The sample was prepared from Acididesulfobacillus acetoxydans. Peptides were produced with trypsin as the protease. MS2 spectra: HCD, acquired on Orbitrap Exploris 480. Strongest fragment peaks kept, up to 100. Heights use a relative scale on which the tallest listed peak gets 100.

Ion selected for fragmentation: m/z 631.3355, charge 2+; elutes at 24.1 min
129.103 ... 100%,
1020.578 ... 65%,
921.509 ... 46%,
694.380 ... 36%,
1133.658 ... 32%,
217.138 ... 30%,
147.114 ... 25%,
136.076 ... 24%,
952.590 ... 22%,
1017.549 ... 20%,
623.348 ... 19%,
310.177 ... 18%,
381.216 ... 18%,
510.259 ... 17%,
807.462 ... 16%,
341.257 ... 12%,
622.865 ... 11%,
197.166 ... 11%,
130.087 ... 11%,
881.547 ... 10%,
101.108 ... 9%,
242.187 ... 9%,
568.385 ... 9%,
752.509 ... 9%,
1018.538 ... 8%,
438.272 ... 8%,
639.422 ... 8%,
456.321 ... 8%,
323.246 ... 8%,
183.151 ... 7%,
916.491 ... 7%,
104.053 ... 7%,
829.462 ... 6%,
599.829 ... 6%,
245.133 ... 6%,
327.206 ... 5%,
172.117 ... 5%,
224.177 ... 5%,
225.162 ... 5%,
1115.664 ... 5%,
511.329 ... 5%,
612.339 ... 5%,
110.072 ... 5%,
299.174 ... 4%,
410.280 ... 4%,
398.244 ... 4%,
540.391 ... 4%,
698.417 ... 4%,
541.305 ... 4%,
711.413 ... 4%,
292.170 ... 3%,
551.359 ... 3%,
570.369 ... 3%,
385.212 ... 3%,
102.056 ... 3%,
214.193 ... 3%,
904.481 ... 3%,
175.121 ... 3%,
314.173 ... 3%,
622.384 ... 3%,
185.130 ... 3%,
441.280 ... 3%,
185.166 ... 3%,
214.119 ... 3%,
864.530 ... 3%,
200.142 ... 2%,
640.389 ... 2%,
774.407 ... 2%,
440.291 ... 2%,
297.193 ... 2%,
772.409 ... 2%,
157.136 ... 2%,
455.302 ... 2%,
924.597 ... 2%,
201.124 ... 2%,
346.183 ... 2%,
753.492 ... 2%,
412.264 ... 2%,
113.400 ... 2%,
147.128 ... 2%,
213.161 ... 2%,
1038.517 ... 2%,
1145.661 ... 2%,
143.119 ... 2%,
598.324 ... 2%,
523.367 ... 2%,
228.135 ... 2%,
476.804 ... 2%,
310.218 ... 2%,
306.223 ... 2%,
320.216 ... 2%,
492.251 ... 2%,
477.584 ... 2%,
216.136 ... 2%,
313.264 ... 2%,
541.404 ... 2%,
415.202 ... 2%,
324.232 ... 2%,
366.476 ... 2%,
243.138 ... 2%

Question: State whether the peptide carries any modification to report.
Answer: None to report.

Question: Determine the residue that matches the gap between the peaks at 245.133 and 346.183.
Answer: Difference 101.050, in line with threonine (T) (residue mass 101.048).

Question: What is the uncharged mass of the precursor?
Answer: Evaluating 2 × (m/z − 1.00728) gives 1260.656 Da.

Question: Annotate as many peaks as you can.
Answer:
m/z 147.114: y1 +K
m/z 456.321: y4 +PLV
m/z 570.369: y5 +N
m/z 698.417: y6 +Q
m/z 829.462: y7 +M
m/z 916.491: y8 +S
m/z 1017.549: y9 +T
m/z 245.133: b2 +MI
m/z 346.183: b3 +T
m/z 129.103: y1-H2O
m/z 130.087: y1-NH3
m/z 415.202: b4-H2O
m/z 217.138: a2
m/z 101.108: imm K
m/z 104.053: imm M

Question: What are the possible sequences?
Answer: MITSMQNPLVK
How sure: fairly high, 90%
Likely interfering peptide: KLVNIAIEAYK/2 at m/z 631.38, with b2 242.187, y2 310.177, b3 341.257, y3 381.216, b4 455.302, y4 510.259, b5 568.385, b6 639.422, y6 694.380, b7 752.509, y7 807.462, b8 881.547, y8 921.509, b9 952.590, y9 1020.578, y10 1133.658